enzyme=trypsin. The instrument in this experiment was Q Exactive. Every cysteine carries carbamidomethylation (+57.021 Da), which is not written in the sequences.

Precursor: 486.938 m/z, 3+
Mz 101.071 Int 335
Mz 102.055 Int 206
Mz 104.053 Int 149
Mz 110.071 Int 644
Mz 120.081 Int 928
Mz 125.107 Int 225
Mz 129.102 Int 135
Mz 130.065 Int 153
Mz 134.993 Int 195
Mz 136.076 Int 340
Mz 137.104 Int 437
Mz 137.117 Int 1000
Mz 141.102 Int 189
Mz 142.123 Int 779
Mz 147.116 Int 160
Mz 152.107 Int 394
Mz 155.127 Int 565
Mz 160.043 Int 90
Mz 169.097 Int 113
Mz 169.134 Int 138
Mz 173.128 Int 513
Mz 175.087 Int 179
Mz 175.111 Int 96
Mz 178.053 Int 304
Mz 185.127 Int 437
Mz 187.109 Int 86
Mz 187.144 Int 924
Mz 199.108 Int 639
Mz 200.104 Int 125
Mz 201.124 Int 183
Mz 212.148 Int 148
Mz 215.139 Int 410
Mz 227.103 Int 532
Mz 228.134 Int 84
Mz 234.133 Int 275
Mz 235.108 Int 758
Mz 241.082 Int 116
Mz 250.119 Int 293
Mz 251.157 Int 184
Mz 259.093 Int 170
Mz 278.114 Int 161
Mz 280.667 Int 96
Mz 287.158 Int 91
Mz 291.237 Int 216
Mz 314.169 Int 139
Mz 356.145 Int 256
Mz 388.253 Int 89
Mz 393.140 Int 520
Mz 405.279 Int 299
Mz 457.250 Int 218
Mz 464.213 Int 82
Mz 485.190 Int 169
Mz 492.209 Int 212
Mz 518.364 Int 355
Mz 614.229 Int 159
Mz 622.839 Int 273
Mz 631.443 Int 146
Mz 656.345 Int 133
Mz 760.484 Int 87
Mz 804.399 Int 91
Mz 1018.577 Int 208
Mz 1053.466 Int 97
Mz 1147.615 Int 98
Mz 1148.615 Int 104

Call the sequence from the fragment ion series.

Precursor (3+) at m/z 486.938: neutral mass 1457.792 Da.

Reading the y ions from the C-terminus, with water plus a proton (19.018) as the start:
y1 155.127: +136.109 = K(+8.01)
y2 291.237: +136.110 = K(+8.01)
y3 405.279: +114.042 = N
y4 518.364: +113.085 = L/I
y5 631.443: +113.079 = L/I
y6 760.484: +129.041 = E
y8 1018.577: +258.093 = tentatively E + E
y9 1147.615: +129.038 = E
Going from the last y ion to the whole peptide (MH+): 311.18 = a gap (residues unknown)

Sequence with mass gaps: [gap 311.18]E[gap 258.093]ELLNK[Label:13C(6)15N(2)]K[Label:13C(6)15N(2)]. Mass does not tell L from I, so L stands for either.

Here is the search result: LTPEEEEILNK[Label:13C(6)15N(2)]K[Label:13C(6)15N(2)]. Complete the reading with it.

The gap of 311.18 is LTP, calculated 311.185.
The gap of 258.093 is EE, calculated 258.085.
Calculated mass 1457.795 Da; observed 1457.792 Da.

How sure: 99%
Assigned peaks: 102.06 immonium E; 137.12 y1-H2O; 155.13 y1; 187.14 a2; 215.14 b2; 291.24 y2; 356.15 int. PEE; 388.25 y3-NH3; 405.28 y3; 485.19 int. PEEE; 518.36 y4; 614.23 int. PEEEE; 622.84 y10(2+); 631.44 y5; 760.48 y6; 1018.58 y8; 1147.62 y9; 1148.62 y9 M+1